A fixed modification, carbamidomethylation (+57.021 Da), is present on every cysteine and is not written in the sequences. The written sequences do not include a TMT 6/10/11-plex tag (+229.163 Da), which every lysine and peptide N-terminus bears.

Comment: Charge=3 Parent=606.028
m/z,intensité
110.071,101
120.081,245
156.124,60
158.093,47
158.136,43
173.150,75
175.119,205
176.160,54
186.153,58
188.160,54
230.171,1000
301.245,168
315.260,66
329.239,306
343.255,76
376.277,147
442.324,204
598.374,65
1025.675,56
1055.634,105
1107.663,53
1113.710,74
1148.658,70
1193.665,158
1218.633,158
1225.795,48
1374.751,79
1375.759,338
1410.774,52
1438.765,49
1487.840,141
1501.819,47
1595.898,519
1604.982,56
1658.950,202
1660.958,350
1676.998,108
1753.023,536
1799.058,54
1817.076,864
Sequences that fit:
- VIPEKSLTNNSR 99%
PTMs: only the fixed ones; Bonds covered: 6 of 11; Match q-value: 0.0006; From protein: Cytosolic carboxypeptidase 1 (AGTPBP1, Q9UPW5); Protein positions: 6-17; Protein's organism: Homo sapiens; Measured neutral mass: 1815.062 Da; Stretches of unproven order: P3-E4, S6-L7, T8-S11
Annotation:
175.119 y1
1148.658 y8
1374.751 y10
1487.840 y11
329.239 b1
442.324 b2
1025.675 b5
1225.795 b7
158.093 y1-NH3
301.245 a1
230.171 whole tag

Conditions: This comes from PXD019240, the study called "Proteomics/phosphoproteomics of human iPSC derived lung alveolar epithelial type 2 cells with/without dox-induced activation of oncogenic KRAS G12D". The origin of the sample is Homo sapiens. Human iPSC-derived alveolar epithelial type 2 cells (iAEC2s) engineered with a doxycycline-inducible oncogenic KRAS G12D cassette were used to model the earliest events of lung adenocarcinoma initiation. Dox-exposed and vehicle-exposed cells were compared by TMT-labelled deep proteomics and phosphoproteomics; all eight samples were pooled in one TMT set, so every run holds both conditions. The sample: strain: iPSC line with NKX2-1 GFP and SFTPC tdTomato reporters; material: iPSC-derived alveolar epithelial type 2 cells; genotype: doxycycline-inducible KRAS G12D in AAVS1; extract: whole proteome; tmt mix: doxycycline vs vehicle. The proteins had been digested by trypsin. Instrument | Q Exactive HF-X. These are deconvoluted peaks, so an ion of higher charge, the precursor included, can appear at its 1+ m/z.